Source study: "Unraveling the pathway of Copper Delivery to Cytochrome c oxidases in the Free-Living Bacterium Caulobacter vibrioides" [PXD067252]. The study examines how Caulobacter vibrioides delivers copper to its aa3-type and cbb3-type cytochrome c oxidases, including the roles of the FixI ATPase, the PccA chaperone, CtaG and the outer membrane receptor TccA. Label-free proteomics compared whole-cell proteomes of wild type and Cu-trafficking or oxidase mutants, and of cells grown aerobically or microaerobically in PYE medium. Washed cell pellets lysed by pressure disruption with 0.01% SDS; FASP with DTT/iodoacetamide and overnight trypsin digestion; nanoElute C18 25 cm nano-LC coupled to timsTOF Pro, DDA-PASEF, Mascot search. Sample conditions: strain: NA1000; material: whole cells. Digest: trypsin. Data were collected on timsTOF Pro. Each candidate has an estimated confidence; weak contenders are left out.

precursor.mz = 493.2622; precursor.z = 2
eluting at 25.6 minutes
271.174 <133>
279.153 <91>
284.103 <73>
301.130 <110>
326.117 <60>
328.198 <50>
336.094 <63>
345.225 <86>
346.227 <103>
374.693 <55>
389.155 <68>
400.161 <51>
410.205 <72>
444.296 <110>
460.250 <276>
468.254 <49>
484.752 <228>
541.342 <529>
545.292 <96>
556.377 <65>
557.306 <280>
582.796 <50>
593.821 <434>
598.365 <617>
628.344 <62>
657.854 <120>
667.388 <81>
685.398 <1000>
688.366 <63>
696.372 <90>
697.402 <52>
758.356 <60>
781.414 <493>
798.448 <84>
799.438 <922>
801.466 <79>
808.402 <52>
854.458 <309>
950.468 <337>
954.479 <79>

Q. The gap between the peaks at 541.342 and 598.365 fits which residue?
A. They sit 57.023 apart, and that matches glycine (G) (residue mass 57.021).

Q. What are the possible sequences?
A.
#1 WNSGPVAVR (0.99)

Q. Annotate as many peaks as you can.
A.
685.398	y7
799.438	y8
598.365	y6
541.342	y5
484.752	prec-NH3²⁺
271.174	y5²⁺
301.130	b2
444.296	y4
345.225	y3
667.388	y7-H2O
284.103	b2-NH3
328.198	y3-NH3
Likely co-fragmented peptide: YGAPPHGGLAPGIDR (3+), giving y4 460.250, y5 557.306, y6 628.344, y8 798.448